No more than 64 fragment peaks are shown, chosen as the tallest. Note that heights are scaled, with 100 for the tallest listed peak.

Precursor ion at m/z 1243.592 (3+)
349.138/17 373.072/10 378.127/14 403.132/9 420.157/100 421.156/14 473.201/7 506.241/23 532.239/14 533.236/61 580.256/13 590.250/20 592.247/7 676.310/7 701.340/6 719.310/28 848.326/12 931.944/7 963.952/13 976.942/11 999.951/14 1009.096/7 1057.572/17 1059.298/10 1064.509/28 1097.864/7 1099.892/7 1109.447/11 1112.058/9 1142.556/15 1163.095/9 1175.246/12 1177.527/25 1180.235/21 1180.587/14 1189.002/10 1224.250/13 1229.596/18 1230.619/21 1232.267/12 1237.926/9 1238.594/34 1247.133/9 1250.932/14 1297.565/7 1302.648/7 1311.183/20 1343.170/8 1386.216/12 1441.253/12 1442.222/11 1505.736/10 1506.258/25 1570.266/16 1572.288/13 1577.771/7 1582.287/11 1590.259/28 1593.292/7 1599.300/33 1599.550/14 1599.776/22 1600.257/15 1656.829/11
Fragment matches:
y9++ 580.256
y18++ 1112.058
y25++ 1505.736
y26++ 1570.266
y30+++ 1180.235
b3 420.157
b4 533.236
b5 590.250
b6 719.310
b7 848.326
b9 1109.447
y27-NH3++ 1590.259
b3-NH3 403.132
prec-NH3+++ 1237.926
Hits:
* [Carbamyl]-FNDLGEENFQGLVLIAFSQYLQQC[Carbamidomethyl]PFDEHVK - 0.40

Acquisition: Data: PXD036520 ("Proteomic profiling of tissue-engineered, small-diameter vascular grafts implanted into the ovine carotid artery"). The origin of the sample is Ovis aries. Proteins were proteolysed with trypsin. Source instrument: timsTOF Pro.